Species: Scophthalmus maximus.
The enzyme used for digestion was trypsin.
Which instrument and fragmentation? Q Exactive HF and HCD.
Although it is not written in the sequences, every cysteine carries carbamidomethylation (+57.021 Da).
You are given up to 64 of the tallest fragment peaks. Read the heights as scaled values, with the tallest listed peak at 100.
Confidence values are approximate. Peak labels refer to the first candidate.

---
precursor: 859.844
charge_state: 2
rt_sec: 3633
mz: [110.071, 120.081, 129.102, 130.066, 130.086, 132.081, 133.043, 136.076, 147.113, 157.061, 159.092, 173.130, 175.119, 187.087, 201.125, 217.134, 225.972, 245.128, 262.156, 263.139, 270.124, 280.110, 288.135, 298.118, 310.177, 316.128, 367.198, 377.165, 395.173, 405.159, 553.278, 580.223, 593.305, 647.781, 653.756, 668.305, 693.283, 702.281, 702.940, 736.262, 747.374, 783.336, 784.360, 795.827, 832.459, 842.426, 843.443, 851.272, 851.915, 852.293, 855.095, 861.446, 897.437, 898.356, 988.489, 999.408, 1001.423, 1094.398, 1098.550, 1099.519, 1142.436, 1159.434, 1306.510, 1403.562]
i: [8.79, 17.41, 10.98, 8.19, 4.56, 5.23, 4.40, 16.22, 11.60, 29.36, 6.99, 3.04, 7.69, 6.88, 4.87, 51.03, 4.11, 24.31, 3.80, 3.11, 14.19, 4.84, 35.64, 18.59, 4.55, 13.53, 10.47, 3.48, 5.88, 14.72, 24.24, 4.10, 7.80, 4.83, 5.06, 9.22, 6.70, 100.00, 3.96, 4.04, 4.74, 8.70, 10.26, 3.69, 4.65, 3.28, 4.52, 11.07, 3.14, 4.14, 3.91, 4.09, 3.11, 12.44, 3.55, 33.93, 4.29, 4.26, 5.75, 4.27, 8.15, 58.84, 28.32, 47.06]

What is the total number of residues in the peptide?
Its length is 13 residues.

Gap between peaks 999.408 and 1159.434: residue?
Difference 160.026, in line with cysteine (C) with carbamidomethylation (residue mass 160.031).

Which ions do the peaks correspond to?
147.113 = y1, 310.177 = y2, 367.198 = y3, 553.278 = y4, 668.305 = y5, 783.336 = y6, 898.356 = y7, 999.408 = y8, 1159.434 = y9, 580.223 = y9^2+, 1306.510 = y10, 653.756 = y10^2+, 1403.562 = y11, 702.281 = y11^2+, 316.128 = b2, 129.102 = y1-H2O, 130.086 = y1-NH3, 693.283 = y11-H2O^2+, 298.118 = b2-H2O, 395.173 = b3-H2O, 288.135 = a2, 217.134 = int PF-CO, 245.128 = int PF, 405.159 = int PFC, 736.262 = int PFCTDD, 120.081 = immonium F, 133.043 = immonium C(cam), 136.076 = immonium Y, 159.092 = immonium W

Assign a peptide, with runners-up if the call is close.
#1 EWPFCTDDDWGYK 0.99

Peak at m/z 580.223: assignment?
The peak at m/z 580.223 is assigned to y9^2+, which represents the last 9 residues (CTDDDWGYK), charge 2+.

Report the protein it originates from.
Putative fibrinogen alpha chain-like (SMAX5B_004442, A0A2U9B054), residues 44 to 56 (not unique: other genes encoding it, 2).

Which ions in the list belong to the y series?
y1, y2, y3, y4, y5, y6, y7, y8, y9, y10 and y11.